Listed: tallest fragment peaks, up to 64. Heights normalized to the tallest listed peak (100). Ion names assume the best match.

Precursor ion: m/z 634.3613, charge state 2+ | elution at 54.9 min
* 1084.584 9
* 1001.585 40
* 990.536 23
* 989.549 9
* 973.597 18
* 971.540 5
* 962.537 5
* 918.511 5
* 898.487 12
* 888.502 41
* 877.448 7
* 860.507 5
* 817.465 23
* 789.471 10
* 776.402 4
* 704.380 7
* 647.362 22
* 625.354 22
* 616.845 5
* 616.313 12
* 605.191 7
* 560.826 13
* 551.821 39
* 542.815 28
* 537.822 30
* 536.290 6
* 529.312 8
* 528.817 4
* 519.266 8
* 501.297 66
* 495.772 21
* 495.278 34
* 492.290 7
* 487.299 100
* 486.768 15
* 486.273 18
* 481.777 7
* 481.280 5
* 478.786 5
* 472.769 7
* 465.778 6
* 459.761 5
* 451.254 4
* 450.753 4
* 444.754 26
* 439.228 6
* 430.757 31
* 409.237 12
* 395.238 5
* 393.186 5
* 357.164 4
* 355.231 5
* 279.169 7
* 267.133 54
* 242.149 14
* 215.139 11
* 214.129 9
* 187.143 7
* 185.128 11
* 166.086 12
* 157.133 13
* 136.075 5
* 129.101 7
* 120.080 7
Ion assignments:
* 166.086 = y1
* 267.133 = y2
* 451.254 = y4
* 214.129 = b2
* 519.266 = b5
* 647.362 = b6
* 704.380 = b7
* 817.465 = b8
* 409.237 = b8(2+)
* 888.502 = b9
* 444.754 = b9(2+)
* 1001.585 = b10
* 501.297 = b10(2+)
* 551.821 = b11(2+)
* 492.290 = b10-H2O(2+)
* 542.815 = b11-H2O(2+)
* 789.471 = a8
* 860.507 = a9
* 973.597 = a10
* 625.354 = prec-H2O(2+)
* 157.133 = int(LA-CO)
* 185.128 = int(LA)
* 187.143 = int(IT-CO)
* 215.139 = int(IT)
* 242.149 = int(GLA)
* 355.231 = int(GLAI)
* 120.080 = immonium F
Peptide call: GRFGTKGLAITF
Chance of being right: 99%
Modified residues: none | Chemical formula: C59H94N16O15 | Theoretical neutral mass: 1266.7085 Da | Bond coverage: 8 of 11 | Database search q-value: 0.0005 | Measured neutral mass: 1266.708 Da | Stretches of unproven order: G1-R2, F3-T5

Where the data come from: Species sampled: Homo sapiens. Recorded for this sample: material: tumor tissue; clinical group: clear cell renal cell carcinoma; extract: HLA class I peptides (W6/32 immunoprecipitation). The experiment did not involve protease digestion of the sample. MS/MS on LTQ Orbitrap, fragmentation by HCD.